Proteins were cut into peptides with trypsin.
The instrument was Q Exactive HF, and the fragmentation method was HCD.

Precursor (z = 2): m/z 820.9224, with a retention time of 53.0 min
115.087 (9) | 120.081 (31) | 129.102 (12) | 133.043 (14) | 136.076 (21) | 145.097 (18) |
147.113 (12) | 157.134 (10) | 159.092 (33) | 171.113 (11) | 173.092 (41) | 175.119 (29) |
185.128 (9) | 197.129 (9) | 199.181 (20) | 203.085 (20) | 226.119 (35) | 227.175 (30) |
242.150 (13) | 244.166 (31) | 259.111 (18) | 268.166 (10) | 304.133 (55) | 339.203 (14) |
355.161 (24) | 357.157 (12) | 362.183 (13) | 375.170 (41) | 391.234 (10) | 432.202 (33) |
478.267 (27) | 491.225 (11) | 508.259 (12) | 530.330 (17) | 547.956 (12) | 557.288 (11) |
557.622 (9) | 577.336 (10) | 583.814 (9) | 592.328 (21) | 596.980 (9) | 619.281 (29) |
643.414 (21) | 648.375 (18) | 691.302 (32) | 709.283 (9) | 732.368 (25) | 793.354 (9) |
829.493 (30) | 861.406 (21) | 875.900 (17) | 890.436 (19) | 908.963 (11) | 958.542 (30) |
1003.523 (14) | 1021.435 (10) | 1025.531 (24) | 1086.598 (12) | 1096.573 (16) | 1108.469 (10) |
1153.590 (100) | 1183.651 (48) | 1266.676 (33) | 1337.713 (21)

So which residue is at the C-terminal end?
Lysine [K].

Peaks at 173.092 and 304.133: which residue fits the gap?
For a gap of 131.041, the match is methionine (M), with residue mass 131.040.

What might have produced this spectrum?
1) TAMALGADYVAVSFPK	99%

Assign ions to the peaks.
147.113 (y1) | 244.166 (y2) | 391.234 (y3) | 478.267 (y4) | 577.336 (y5) | 648.375 (y6) | 1025.531 (y9) | 1096.573 (y10) | 1153.590 (y11) | 1266.676 (y12) | 1337.713 (y13) | 173.092 (b2) | 304.133 (b3) | 375.170 (b4) | 129.102 (y1-H2O) | 357.157 (b4-H2O) | 145.097 (a2) | 242.150 (internal-ALG) | 120.081 (imm F) | 136.076 (imm Y)

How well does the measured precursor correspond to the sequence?
By calculation the m/z is 820.9213, which means an error of +1.4 ppm.

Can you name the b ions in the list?
b2, b3 and b4.

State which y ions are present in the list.
y1, y2, y3, y4, y5, y6, y9, y10, y11, y12 and y13.

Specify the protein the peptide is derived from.
Pyruvate kinase (pyk1, Q0KE55), residues 179 to 194.